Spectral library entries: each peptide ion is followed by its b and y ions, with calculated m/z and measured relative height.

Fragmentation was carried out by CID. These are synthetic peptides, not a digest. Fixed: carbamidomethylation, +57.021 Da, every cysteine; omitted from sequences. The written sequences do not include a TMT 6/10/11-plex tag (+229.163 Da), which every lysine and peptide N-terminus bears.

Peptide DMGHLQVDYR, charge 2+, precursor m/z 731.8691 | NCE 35
338.182 [82] [y2], 345.197 [8] [b1], 453.209 [2] [y3], 456.234 [5] [b6^2+], 476.238 [4] [b2], 494.254 [1] [y8^2+], 505.768 [3] [b7^2+], 533.259 [4] [b3],
552.278 [1] [y4], 559.774 [2] [y9^2+], 563.282 [8] [b8^2+], 644.813 [2] [b9^2+], 670.318 [9] [b4], 680.336 [4] [y5], 783.402 [9] [b5], 793.420 [4] [y6],
911.461 [7] [b6], 930.479 [3] [y7], 987.501 [6] [y8], 1010.529 [5] [b7], 1118.541 [10] [y9], 1125.556 [100] [b8], 1288.619 [3] [b9]

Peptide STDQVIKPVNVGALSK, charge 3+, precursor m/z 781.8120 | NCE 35
317.202 [4] [b1], 376.276 [10] [y1], 418.250 [3] [b2], 463.308 [20] [y2], 533.277 [72] [b3], 557.345 [2] [y9^2+], 576.392 [16] [y3], 615.877 [100] [b7^2+],
647.429 [11] [y4], 661.335 [11] [b4], 664.403 [7] [b8^2+], 704.450 [53] [y5], 713.937 [41] [b9^2+], 735.974 [43] [y10^2+], 760.404 [24] [b5], 770.959 [29] [b10^2+],
792.516 [18] [y11^2+], 803.519 [16] [y6], 820.493 [38] [b11^2+], 842.050 [9] [y12^2+], 849.004 [18] [b12^2+], 873.488 [18] [b6], 884.522 [30] [b13^2+], 906.080 [94] [y13^2+],
917.562 [24] [y7], 941.064 [24] [b14^2+], 963.593 [6] [y14^2+], 984.580 [9] [b15^2+], 1014.117 [15] [y15^2+], 1016.630 [6] [y8], 1113.683 [72] [y9], 1230.746 [8] [b7],
1426.867 [2] [b9], 1470.941 [2] [y10], 1540.910 [1] [b10]

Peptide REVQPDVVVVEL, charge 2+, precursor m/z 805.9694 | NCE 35
360.213 [1] [y3], 386.271 [1] [b1], 477.764 [37] [b6^2+], 515.314 [2] [b2], 527.298 [22] [b7^2+], 576.832 [56] [b8^2+], 614.382 [3] [b3], 626.367 [94] [b9^2+],
657.418 [1] [y6], 675.901 [70] [b10^2+], 740.422 [100] [b11^2+], 742.441 [15] [b4], 869.498 [3] [y8], 954.521 [13] [b6], 1053.589 [7] [b7], 1152.657 [13] [b8],
1251.726 [13] [b9], 1350.794 [6] [b10]

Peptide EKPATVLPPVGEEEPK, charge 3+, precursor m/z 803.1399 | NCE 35
301.689 [2] [y3^2+], 359.213 [2] [b1], 376.276 [8] [y1], 459.243 [1] [y6^2+], 473.328 [17] [y2], 493.308 [10] [b5^2+], 542.842 [22] [b6^2+], 557.303 [2] [y8^2+],
599.384 [78] [b7^2+], 602.371 [3] [y3], 605.829 [100] [y9^2+], 647.910 [9] [b8^2+], 662.372 [10] [y10^2+], 696.437 [2] [b9^2+], 711.906 [1] [y11^2+], 716.471 [6] [b2],
731.414 [9] [y4], 745.971 [9] [b10^2+], 762.430 [2] [y12^2+], 774.482 [22] [b11^2+], 839.003 [3] [b12^2+], 846.474 [3] [y14^2+], 860.456 [4] [y5], 884.561 [2] [b4],
903.524 [5] [b13^2+], 917.478 [12] [y6], 968.046 [17] [b14^2+], 985.608 [3] [b5], 1016.546 [3] [y7], 1025.103 [5] [y15^2+], 1084.677 [6] [b6], 1113.599 [9] [y8],
1197.761 [55] [b7], 1210.652 [31] [y9], 1323.736 [3] [y10]

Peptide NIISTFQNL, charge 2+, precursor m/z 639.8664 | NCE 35
246.145 [14] [y2], 374.203 [14] [y3], 457.297 [14] [b2], 521.272 [14] [y4], 570.381 [86] [b3], 622.320 [100] [y5], 657.413 [19] [b4], 709.352 [29] [y6],
758.461 [24] [b5], 822.436 [5] [y7], 905.529 [38] [b6], 935.520 [10] [y8], 1033.588 [43] [b7]

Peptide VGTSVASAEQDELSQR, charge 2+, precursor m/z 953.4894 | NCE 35
303.178 [2] [y2], 329.239 [6] [b1], 386.260 [2] [b2], 390.210 [2] [y3], 487.308 [4] [b3], 502.736 [1] [y8^2+], 503.294 [15] [y4], 574.340 [10] [b4],
632.336 [100] [y5], 673.408 [16] [b5], 710.339 [1] [y13^2+], 744.445 [17] [b6], 747.363 [13] [y6], 789.374 [2] [y15^2+], 831.477 [13] [b7], 875.422 [14] [y7],
902.514 [8] [b8], 1004.464 [6] [y8], 1031.557 [21] [b9], 1075.501 [6] [y9], 1159.616 [12] [b10], 1162.533 [12] [y10], 1233.571 [16] [y11], 1274.643 [82] [b11],
1332.639 [5] [y12], 1403.685 [9] [b12], 1419.671 [7] [y13], 1516.769 [4] [b13], 1520.719 [3] [y14], 1577.740 [13] [y15], 1603.801 [1] [b14], 1731.860 [5] [b15]

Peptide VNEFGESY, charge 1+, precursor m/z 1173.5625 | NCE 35
329.239 [2] [b1], 443.282 [11] [b2], 572.324 [36] [b3], 602.246 [2] [y5], 719.393 [32] [b4], 776.414 [23] [b5], 845.331 [2] [y7], 905.457 [100] [b6],
992.489 [52] [b7]